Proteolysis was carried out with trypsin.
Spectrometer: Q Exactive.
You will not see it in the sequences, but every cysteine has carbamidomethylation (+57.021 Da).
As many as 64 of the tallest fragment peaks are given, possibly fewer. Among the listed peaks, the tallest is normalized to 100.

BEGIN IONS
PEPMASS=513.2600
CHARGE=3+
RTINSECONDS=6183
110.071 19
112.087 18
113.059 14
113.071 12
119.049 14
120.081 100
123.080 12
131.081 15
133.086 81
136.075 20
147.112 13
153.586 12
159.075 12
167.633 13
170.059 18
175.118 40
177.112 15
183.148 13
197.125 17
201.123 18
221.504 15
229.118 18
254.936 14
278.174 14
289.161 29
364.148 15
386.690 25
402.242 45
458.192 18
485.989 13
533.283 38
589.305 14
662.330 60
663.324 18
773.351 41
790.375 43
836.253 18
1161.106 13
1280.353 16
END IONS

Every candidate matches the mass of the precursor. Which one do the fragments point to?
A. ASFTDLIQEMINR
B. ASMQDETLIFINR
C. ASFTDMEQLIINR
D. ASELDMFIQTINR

ASFTDLIQEMINR, listed as A. b and y ions matched: 7 for A, 4 for B, 4 for C and 4 for D.

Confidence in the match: 99%
Peak annotations: y1 175.118, y2 289.161, y3 402.242, y4 533.283, y5 662.330, y6 790.375, b2 159.075, y6-NH3 773.351, y6-H2O++ 386.690, a2 131.081, int. DL-CO 201.123, int. DL 229.118, int. FTD 364.148, Imm-R-NH3 112.087, Imm-F 120.081